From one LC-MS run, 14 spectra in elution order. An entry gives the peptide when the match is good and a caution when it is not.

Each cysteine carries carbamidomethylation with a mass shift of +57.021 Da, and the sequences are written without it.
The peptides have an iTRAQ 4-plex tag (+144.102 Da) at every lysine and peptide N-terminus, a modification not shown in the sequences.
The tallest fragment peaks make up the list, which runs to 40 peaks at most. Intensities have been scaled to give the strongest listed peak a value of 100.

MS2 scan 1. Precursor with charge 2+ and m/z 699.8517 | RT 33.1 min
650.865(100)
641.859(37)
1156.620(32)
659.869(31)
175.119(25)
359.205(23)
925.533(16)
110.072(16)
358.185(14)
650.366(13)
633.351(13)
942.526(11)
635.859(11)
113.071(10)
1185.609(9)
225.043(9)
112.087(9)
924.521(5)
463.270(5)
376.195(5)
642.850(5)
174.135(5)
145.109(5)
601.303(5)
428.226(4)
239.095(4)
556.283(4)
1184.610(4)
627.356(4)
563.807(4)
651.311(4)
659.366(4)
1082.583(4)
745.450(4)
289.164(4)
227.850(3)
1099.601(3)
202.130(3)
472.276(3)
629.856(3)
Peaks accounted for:
ion	m/z
y1 +R	175.12
y3 +PS	359.21
b1 +G	202.13
b2 +S	289.16
b3 +S	376.20
b5 +PK	745.45
y4-H3PO4	428.23
y5-H3PO4	556.28
y7-H3PO4	925.53
y7-H3PO4^2	463.27
y9-H3PO4	1099.60
b3-H2O	358.19
b7-H3PO4	942.53
b9-H3PO4^2	563.81
a1	174.14
precursor-H3PO4^2	650.87
imm R-NH3	112.09
intact tag	145.11
Matches: {"GSSPKQS(+79.97)PSR": 0.99}
Monoisotopic mass: 1397.6908 Da
Mass error: -1.4 ppm
Cleavages seen: 6 of 9

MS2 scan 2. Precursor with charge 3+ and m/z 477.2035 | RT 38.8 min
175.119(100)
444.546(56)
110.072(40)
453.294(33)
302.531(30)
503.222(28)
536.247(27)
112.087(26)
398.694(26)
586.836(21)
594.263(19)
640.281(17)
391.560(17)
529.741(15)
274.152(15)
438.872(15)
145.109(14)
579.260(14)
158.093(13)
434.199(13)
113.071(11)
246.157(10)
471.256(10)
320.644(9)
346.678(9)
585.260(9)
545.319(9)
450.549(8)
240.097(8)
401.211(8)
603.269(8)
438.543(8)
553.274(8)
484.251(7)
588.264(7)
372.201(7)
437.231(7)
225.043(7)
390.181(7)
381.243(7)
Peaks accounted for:
ion	m/z
y1 +R	175.12
y4 +GSD	434.20
b1 +E	274.15
b3 +FD	536.25
b4^2 +R	346.68
y1-NH3	158.09
y5-H3PO4	503.22
y6-H3PO4	640.28
y6-H3PO4^2	320.64
y7-H3PO4^2	398.69
y9-H3PO4^2	529.74
b9-H3PO4^2	579.26
a1	246.16
precursor-H3PO4^3	444.55
imm H	110.07
imm R-NH3	112.09
intact tag	145.11
Matches: {"EFDRHS(+79.97)GSDR": 0.95}
Monoisotopic mass: 1428.5905 Da
Mass error: -1.3 ppm
Cleavages seen: 5 of 9

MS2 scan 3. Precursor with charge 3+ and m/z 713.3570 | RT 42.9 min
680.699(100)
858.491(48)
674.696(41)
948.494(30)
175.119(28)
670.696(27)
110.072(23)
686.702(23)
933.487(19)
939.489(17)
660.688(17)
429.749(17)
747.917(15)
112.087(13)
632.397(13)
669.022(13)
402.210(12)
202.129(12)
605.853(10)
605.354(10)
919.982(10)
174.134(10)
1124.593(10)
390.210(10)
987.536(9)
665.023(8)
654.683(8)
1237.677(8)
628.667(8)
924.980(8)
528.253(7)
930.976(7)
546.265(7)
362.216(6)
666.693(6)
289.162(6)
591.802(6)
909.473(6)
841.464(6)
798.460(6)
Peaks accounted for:
ion	m/z
y1 +R	175.12
y4 +KNA	632.40
y6 +PE	858.49
y6^2	429.75
y7 +E	987.54
y8 +H	1124.59
y9 +L	1237.68
y11^2 +TR	747.92
b1 +G	202.13
b2 +S	289.16
b3 +T	390.21
y6-NH3	841.46
y15-H3PO4^2	919.98
b5-H3PO4	546.27
b7-H3PO4^2	402.21
b10-H3PO4^2	591.80
b15-H3PO4^2	933.49
a1	174.13
a3	362.22
precursor-H3PO4^3	680.70
imm H	110.07
imm R-NH3	112.09
Matches: {"GSTSS(+79.97)TRLHEPEKNAR": 0.70, "GSTS(+79.97)STRLHEPEKNAR": 0.25}

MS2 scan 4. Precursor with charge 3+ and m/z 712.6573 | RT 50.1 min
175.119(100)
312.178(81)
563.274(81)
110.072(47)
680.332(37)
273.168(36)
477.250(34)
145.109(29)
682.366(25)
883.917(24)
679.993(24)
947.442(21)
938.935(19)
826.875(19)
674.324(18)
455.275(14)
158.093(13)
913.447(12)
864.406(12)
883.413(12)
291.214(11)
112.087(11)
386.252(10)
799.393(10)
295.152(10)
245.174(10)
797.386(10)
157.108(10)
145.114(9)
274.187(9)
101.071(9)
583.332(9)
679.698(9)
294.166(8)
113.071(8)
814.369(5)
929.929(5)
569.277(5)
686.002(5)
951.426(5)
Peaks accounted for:
ion	m/z
y1 +R	175.12
y2 +H	312.18
y4 +QE	569.28
y5 +L	682.37
y6 +D	797.39
y7^2 +R	477.25
y9^2 +GD	563.27
b1 +Q	273.17
b2 +L	386.25
y1-H2O	157.11
y1-NH3	158.09
y2-H2O	294.17
y2-NH3	295.15
y14-H3PO4^2	826.88
y15-H3PO4^2	883.41
b3-H3PO4	455.28
b4-H3PO4	583.33
b7-H3PO4	913.45
b13-H3PO4^2	799.39
a1	245.17
precursor-H3PO4^3	679.99
imm Q	101.07
imm H	110.07
imm R-NH3	112.09
intact tag	145.11
precursor-H3PO4^3 iso1	680.33
y15-H3PO4^2 iso1	883.92
Matches: {"QLS(+79.97)QQSDGDRDLQEHR": 0.95, "QLSQQS(+79.97)DGDRDLQEHR": 0.05}
Monoisotopic mass: 2134.9515 Da
Mass error: -0.7 ppm
Cleavages seen: 9 of 15

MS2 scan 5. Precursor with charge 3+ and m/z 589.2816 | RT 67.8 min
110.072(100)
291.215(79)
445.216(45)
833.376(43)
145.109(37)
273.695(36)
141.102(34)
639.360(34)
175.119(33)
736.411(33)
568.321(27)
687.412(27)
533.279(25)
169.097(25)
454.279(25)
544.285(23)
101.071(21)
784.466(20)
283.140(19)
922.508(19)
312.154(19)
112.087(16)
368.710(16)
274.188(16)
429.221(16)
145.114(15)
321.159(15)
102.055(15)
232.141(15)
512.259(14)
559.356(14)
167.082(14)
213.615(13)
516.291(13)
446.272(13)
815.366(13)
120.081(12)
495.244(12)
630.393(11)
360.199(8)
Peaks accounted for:
ion	m/z
y1 +R	175.12
y2 +G	232.14
y4 +TL	446.27
y5 +L	559.36
y6 +A	630.39
y7 +G	687.41
y8 +P	784.47
b3^2 +GSH	213.62
b5^2 +SQ	321.16
b7 +SS	815.37
b4-H2O	495.24
b5-H2O^2	312.15
imm Q	101.07
imm H	110.07
imm R-NH3	112.09
intact tag	145.11
Matches: {"GSHSQSSS(+79.97)PGALTLGR": 0.60, "GSHS(+79.97)QSSSPGALTLGR": 0.25, "GSHSQSS(+79.97)SPGALTLGR": 0.05, "GSHSQS(+79.97)SSPGALTLGR": 0.05}

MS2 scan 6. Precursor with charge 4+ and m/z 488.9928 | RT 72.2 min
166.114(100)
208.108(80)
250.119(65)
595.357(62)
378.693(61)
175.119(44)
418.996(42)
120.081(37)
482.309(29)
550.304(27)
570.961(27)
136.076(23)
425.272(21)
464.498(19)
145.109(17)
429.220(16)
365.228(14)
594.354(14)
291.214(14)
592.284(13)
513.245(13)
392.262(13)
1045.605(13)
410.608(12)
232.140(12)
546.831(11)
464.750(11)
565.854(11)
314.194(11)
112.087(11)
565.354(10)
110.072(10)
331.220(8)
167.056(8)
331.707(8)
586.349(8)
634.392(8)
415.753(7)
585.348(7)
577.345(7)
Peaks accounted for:
ion	m/z
y1 +R	175.12
y2 +R	331.22
y2^2	166.11
y5^2 +FYD	378.69
y8^2 +PGD	513.25
b1 +S	232.14
y2-NH3	314.19
y3-NH3	429.22
y4-NH3	592.28
b5-H3PO4^2	365.23
b6-H3PO4^2	415.75
b9-H3PO4^2	550.30
precursor-H3PO4^4	464.50
imm R-NH3	112.09
imm F	120.08
imm Y	136.08
intact tag	145.11
precursor-H3PO4^4 iso1	464.75
Matches: {"SVS(+79.97)GKTPGDFYDRR": 0.55, "SVSGKT(+79.97)PGDFYDRR": 0.25, "S(+79.97)VSGKTPGDFYDRR": 0.05}

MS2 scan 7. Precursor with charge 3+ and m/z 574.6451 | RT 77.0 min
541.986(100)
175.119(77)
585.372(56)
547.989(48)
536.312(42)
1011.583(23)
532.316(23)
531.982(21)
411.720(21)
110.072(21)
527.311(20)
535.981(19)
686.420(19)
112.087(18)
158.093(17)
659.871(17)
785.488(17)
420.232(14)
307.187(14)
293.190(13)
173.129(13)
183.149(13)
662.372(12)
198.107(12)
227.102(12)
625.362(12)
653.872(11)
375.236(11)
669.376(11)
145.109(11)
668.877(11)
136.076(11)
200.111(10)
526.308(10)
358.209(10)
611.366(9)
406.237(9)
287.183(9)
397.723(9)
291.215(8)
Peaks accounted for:
ion	m/z
y1 +R	175.12
y3 +SL	375.24
y5 +PI	585.37
y5^2	293.19
y6 +T	686.42
y7 +V	785.49
y9 +PE	1011.58
y1-NH3	158.09
y3-NH3	358.21
y12-H3PO4^2	662.37
b4-H3PO4^2	307.19
b6-H3PO4^2	420.23
b10-H3PO4^2	625.36
b11-H3PO4^2	668.88
precursor-H3PO4^3	541.99
internal-PE	227.10
imm R-NH3	112.09
intact tag	145.11
b11-H3PO4^2 iso1	669.38
Matches: {"RSS(+79.97)RPEVTPISLR": 0.50, "RS(+79.97)SRPEVTPISLR": 0.45}

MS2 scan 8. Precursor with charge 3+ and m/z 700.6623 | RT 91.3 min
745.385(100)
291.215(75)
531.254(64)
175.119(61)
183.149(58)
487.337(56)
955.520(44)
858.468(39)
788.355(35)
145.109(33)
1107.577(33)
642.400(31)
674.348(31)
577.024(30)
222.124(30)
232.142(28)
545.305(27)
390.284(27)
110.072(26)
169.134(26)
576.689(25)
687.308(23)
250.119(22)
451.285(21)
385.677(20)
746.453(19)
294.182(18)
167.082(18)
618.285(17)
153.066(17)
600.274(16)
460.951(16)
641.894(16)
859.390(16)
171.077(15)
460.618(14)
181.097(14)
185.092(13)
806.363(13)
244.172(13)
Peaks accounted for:
ion	m/z
y1 +R	175.12
y4 +QIE	545.31
y5 +E	674.35
y6 +A	745.39
y7 +I	858.47
y8 +P	955.52
b1 +S	232.14
b4 +PSD	531.25
b5 +S	618.29
b7 +ST	806.36
b5-H2O	600.27
b6-H2O	687.31
b7-H2O	788.36
b8-H2O	859.39
internal-PS-H2O	167.08
internal-PS	185.09
intact tag	145.11
Matches: {"SPSDSSTAST(+79.97)PIAEQIER": 0.65, "SPSDSSTAS(+79.97)TPIAEQIER": 0.25}

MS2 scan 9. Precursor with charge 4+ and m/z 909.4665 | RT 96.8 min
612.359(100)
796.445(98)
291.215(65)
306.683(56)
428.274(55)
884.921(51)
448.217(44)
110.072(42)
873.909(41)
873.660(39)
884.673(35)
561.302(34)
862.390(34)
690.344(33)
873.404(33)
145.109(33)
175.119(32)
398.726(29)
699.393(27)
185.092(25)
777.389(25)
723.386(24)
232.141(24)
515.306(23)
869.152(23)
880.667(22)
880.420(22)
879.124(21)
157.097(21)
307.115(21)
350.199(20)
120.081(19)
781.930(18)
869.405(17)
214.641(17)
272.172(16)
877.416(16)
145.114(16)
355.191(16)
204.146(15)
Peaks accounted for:
ion	m/z
y1 +K	291.22
y2 +H	428.27
y2^2	214.64
y3 +S	515.31
y4 +P	612.36
y4^2	306.68
y5 +S	699.39
y5^2	350.20
y6 +P	796.45
y6^2	398.73
b1 +S	232.14
b3 +SE	448.22
b4 +L	561.30
b5 +E	690.34
b7 +GD	862.39
b12^2	781.93
a1	204.15
internal-PS-CO	157.10
internal-PS	185.09
imm H	110.07
intact tag	145.11
Matches: {"SSELEGDTITLKPRPS(+79.97)ADLTNSSAPSPSHK": 0.30, "SSELEGDTITLKPRPSADLTNSS(+79.97)APSPSHK": 0.15, "SSELEGDTITLKPRPSADLTNS(+79.97)SAPSPSHK": 0.15, "SSELEGDTITLKPRPSADLT(+79.97)NSSAPSPSHK": 0.10, "other": 0.30}

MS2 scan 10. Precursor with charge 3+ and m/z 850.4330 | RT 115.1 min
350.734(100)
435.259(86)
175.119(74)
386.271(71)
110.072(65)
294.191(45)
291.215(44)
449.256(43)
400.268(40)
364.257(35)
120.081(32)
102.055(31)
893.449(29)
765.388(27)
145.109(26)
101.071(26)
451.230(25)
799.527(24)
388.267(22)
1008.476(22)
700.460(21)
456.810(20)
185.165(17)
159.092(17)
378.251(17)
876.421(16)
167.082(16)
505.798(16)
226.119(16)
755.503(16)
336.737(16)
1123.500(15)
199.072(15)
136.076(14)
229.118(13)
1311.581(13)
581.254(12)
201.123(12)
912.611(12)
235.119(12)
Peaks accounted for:
ion	m/z
y1 +R	175.12
y3 +FE	451.23
y3^2	226.12
y6 +SQV	765.39
y7 +Q	893.45
y8 +D	1008.48
y9 +D	1123.50
y11 +ST	1311.58
y15^2	876.42
b5^2	449.26
b6^2 +I	505.80
b3-H3PO4^2	294.19
b4-H3PO4	700.46
b4-H3PO4^2	350.73
b5-H3PO4	799.53
b5-H3PO4^2	400.27
b6-H3PO4	912.61
b6-H3PO4^2	456.81
internal-VE-CO	201.12
internal-VE	229.12
imm Q	101.07
imm E	102.06
imm F	120.08
intact tag	145.11
Matches: {"KTS(+79.97)LVIVESTDDQSQVFER": 0.80, "KT(+79.97)SLVIVESTDDQSQVFER": 0.15}

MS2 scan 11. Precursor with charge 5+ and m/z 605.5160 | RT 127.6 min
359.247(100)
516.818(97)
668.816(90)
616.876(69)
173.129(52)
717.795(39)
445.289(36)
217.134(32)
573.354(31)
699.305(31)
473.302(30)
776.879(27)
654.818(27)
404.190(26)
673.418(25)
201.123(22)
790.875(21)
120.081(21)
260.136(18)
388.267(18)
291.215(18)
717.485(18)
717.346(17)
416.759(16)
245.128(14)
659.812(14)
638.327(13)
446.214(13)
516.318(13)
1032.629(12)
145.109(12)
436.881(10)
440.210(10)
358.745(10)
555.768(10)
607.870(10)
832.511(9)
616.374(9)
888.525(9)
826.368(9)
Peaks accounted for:
ion	m/z
y1 +K	291.22
y2 +P	388.27
y3 +G	445.29
y4 +K	717.49
y4^2	359.25
y5 +D	832.51
y5^2	416.76
y6^2 +L	473.30
y7 +S	1032.63
y7^2	516.82
y8^2 +L	573.35
y9^2 +S	616.88
y10^2 +L	673.42
b1 +D	260.14
b3 +SG	404.19
y9-H2O^2	607.87
b6-H3PO4	699.31
b10-H3PO4^2	555.77
b12-H3PO4^2	668.82
b13-H3PO4^2	717.35
b14-H3PO4^2	790.88
internal-LS-CO	173.13
internal-LS	201.12
internal-PF-CO	217.13
internal-PF	245.13
internal-PGRTPE	638.33
imm F	120.08
intact tag	145.11
Matches: {"DSGPES(+79.97)PGRTPEPFLSLSLDKGPK": 0.85, "DSGPESPGRT(+79.97)PEPFLSLSLDKGPK": 0.10}
Monoisotopic mass: 3022.5378 Da
Mass error: +1.9 ppm
Cleavages seen: 12 of 23

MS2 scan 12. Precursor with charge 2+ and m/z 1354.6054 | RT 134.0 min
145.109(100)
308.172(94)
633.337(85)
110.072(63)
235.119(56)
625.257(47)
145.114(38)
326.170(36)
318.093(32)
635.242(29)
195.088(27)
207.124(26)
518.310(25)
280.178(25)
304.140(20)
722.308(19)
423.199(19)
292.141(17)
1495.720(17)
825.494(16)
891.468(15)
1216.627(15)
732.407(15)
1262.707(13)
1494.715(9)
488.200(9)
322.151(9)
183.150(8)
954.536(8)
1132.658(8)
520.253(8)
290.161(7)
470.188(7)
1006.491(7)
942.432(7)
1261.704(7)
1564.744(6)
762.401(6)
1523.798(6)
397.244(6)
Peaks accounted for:
ion	m/z
b1 +Y	308.17
b3 +PL	518.31
b4 +D	633.34
b5 +V	732.41
b7 +QK	1132.66
b8 +E	1261.70
b10 +FD	1523.80
b10^2	762.40
y3-H3PO4	318.09
y5-H3PO4	488.20
y6-H3PO4	625.26
y7-H3PO4	722.31
a1	280.18
internal-HG	195.09
internal-PH-CO	207.12
internal-PH	235.12
internal-PHG	292.14
internal-SPH-H2O	304.14
internal-SPH	322.15
internal-PLD	326.17
internal-HGLD	423.20
internal-PHGLD	520.25
internal-PLDVQK	825.49
imm H	110.07
intact tag	145.11
Matches: {"YPLDVQKEFDYDSPHGLDS(+79.97)D": 0.85, "YPLDVQKEFDYDS(+79.97)PHGLDSD": 0.15}
Monoisotopic mass: 2707.1934 Da
Mass error: +1.0 ppm
Cleavages seen: 7 of 19

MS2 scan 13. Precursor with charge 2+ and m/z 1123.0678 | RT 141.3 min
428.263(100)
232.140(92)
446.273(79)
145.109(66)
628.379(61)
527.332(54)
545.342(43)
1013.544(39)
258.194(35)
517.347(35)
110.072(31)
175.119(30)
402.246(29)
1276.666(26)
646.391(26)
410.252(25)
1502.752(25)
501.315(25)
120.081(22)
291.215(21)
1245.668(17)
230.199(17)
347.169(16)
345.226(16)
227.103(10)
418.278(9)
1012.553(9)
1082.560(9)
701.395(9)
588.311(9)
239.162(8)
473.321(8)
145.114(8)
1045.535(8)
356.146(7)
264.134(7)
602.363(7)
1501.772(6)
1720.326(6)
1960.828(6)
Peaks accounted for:
ion	m/z
y1 +R	175.12
y2 +G	232.14
y9	1012.55
b1 +L	258.19
b2 +S	345.23
b3 +T	446.27
b4 +V	545.34
b5 +T	646.39
y14-H3PO4	1501.77
b3-H2O	428.26
b4-H2O	527.33
b5-H2O	628.38
a1	230.20
a3	418.28
a4	517.35
internal-PE	227.10
intact tag	145.11
Matches: {"LSTVTPEPPS(+79.97)PSQLLQNGR": 0.65, "LSTVT(+79.97)PEPPSPSQLLQNGR": 0.25}

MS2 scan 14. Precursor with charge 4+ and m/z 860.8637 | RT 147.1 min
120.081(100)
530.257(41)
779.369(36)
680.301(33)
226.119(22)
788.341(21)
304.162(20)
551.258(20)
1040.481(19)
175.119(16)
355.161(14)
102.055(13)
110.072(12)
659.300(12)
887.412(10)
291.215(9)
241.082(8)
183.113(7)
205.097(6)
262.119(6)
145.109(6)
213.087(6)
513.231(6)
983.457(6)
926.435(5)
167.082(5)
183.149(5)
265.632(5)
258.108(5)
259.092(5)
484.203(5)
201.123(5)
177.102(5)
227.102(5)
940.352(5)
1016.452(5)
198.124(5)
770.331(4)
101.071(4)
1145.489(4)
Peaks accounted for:
ion	m/z
y1 +R	175.12
y2 +E	304.16
y4 +PE	530.26
y4^2	265.63
y5 +E	659.30
y6 +E	788.34
y7 +V	887.41
y8 +E	1016.45
y9 +E	1145.49
b3 +YQD	551.26
b4 +E	680.30
b5 +V	779.37
b6 +F	926.44
b7 +G	983.46
b8 +G	1040.48
y4-NH3	513.23
y6-H2O	770.33
internal-FG-CO	177.10
internal-VT-H2O	183.11
internal-PQ-CO	198.12
internal-VT	201.12
internal-FG	205.10
internal-PQ	226.12
internal-EP	227.10
internal-EE-H2O	241.08
internal-QE	258.11
internal-EE	259.09
internal-FGG	262.12
internal-EPQ	355.16
internal-EPQE	484.20
imm Q	101.07
imm E	102.06
imm F	120.08
intact tag	145.11
Matches: {"YQDEVFGGFVTEPQEES(+79.97)EEEVEEPEER": 0.65, "YQDEVFGGFVT(+79.97)EPQEESEEEVEEPEER": 0.35}

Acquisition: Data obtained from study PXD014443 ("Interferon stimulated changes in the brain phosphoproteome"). Source species: Mus musculus. Experimental condition: material: primary astrocytes; extract: singly phosphorylated peptides; fraction: 2. Proteolysis was carried out with trypsin. The instrument was Q Exactive.